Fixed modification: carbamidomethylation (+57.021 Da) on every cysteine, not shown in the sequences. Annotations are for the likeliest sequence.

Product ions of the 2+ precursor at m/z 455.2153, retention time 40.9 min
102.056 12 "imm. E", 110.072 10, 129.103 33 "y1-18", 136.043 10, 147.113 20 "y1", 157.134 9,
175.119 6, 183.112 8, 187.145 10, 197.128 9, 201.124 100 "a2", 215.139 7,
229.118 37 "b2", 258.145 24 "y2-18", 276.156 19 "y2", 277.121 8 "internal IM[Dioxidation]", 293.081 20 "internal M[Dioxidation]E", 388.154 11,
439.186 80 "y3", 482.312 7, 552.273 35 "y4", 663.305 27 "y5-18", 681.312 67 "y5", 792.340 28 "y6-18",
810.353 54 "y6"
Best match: VEEIM[Dioxidation]EK 90%
Mods: dioxidation on M5 | Chemical formula: C37H64N8O16S | Share of listed intensity explained: 87% | Cleavages seen: 6 of 6 | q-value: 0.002 | Source protein: Protein phosphatase 1B (PPM1B, O75688) | Residues: 320-326 | Taxon: Homo sapiens | Order not shown by the fragments: none

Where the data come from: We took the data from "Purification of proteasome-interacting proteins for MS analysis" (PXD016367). organism=Homo sapiens. The sample: strain: HCT116; material: cells; treatment: formaldehyde cross-linking 0.2%; extract: anti-FLAG pull-down, FLAG peptide elution. Proteolysis was carried out with trypsin. How were the spectra acquired? On Q Exactive, using HCD.